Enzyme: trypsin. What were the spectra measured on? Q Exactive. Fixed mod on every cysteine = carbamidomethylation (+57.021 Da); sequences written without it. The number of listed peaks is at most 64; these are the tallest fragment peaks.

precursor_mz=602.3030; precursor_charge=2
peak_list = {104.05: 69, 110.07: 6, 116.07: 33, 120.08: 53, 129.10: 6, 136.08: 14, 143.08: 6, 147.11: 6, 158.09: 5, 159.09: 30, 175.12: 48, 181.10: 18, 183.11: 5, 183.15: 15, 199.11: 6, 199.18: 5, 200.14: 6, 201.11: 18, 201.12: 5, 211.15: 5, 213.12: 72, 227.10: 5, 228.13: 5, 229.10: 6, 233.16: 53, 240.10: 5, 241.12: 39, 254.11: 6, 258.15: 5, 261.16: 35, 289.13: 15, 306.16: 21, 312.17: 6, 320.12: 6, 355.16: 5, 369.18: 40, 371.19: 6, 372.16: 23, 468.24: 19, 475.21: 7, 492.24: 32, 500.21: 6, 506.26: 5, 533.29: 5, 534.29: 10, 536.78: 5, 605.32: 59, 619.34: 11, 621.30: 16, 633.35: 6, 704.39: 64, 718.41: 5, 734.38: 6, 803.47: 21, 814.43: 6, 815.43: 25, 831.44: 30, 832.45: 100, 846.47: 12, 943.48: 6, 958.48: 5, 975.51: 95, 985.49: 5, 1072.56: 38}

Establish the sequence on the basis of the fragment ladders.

The precursor's neutral mass is 1202.591 Da, given m/z 602.3030 and charge 2+.

The y series is read from the C-terminus and starts from water plus a proton (19.018):
y1 175.12: +156.10 = R
y2 306.16: +131.04 = M
y3 492.24: +186.08 = W
y4 605.32: +113.08 = L/I
y5 704.39: +99.07 = V
y6 832.45: +128.06 = Q
y7 975.51: +143.06 = E(+14.02)
y8 1072.56: +97.05 = P
Last y ion to whole peptide (MH+): 131.04 = M

b series | from N-terminus | start H+ (1.007):
b2 229.10: +228.09 = a gap (could be D + L/I, or E + V, or M + P, or N + N, in either order)
b3 372.16: +143.06 = E(+14.02)
b4 500.21: +128.05 = Q

Assigned peptide MPE[Methyl]QVLWMR, theoretical mass 1202.594 Da. Telling L from I takes more than these masses.

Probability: 0.90
Assignments: [(175.12, "y1"), (306.16, "y2"), (492.24, "y3"), (605.32, "y4"), (704.39, "y5"), (832.45, "y6"), (975.51, "y7"), (1072.56, "y8"), (536.78, "y8^2"), (229.10, "b2"), (372.16, "b3"), (500.21, "b4"), (158.09, "y1-NH3"), (289.13, "y2-NH3"), (475.21, "y3-NH3"), (815.43, "y6-NH3"), (958.48, "y7-NH3"), (201.11, "a2"), (200.14, "internal-QV-CO"), (213.12, "internal-PE[Methyl]-CO"), (228.13, "internal-QV"), (241.12, "internal-PE[Methyl]"), (369.18, "internal-PE[Methyl]Q"), (371.19, "internal-E[Methyl]QV"), (468.24, "internal-PE[Methyl]QV"), (104.05, "imm(M)"), (159.09, "imm(W)")]